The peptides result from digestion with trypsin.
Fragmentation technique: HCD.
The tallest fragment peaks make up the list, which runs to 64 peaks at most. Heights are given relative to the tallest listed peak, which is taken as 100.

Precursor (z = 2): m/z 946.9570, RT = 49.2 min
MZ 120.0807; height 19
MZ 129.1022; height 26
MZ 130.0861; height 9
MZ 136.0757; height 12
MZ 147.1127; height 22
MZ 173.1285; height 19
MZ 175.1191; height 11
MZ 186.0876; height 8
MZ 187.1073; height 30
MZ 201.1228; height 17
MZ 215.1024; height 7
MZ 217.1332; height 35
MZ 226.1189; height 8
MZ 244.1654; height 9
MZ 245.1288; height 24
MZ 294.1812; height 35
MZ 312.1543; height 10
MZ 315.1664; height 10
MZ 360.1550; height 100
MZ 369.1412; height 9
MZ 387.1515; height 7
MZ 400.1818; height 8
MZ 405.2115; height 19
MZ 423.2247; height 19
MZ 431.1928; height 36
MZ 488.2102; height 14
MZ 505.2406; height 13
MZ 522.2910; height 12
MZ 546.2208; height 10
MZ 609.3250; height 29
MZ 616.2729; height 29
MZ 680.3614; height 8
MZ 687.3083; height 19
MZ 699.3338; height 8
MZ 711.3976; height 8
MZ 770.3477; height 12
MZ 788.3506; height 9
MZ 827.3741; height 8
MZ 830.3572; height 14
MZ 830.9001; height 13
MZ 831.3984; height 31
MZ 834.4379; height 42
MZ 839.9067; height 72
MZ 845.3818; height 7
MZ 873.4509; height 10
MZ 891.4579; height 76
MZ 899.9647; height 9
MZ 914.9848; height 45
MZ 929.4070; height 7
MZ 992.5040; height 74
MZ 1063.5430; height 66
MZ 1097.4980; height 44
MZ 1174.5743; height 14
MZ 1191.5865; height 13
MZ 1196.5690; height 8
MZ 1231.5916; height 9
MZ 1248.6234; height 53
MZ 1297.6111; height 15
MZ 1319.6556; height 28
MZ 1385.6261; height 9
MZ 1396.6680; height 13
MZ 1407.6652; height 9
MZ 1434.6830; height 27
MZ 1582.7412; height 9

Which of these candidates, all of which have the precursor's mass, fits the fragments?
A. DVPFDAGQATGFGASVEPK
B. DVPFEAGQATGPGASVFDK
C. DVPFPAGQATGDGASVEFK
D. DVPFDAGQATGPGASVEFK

D, sequence DVPFDAGQATGPGASVEFK. The matched b and y ions number 14 for A, 6 for B, 10 for C and 17 for D.

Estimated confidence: 99%
Fragment matches: {"120.0807": "imm. F", "129.1022": "y1-H2O", "130.0861": "y1-NH3", "147.1127": "y1", "186.0876": "int GQ", "187.1073": "a2", "215.1024": "b2", "217.1332": "int PF-CO", "226.1189": "int PGA", "245.1288": "int PF", "294.1812": "y2", "312.1543": "b3", "315.1664": "int GASV", "360.1550": "int PFD", "405.2115": "y3-H2O", "423.2247": "y3", "431.1928": "int PFDA", "488.2102": "int PFDAG", "522.2910": "y4", "609.3250": "y5", "616.2729": "int PFDAGQ", "680.3614": "y6", "830.9001": "y17-H2O++", "831.3984": "y17-NH3++", "834.4379": "y8", "839.9067": "y17++", "873.4509": "y9-H2O", "891.4579": "y9", "992.5040": "y10", "1063.5430": "y11", "1174.5743": "y12-NH3", "1191.5865": "y12", "1231.5916": "y13-NH3", "1248.6234": "y13", "1319.6556": "y14", "1434.6830": "y15"}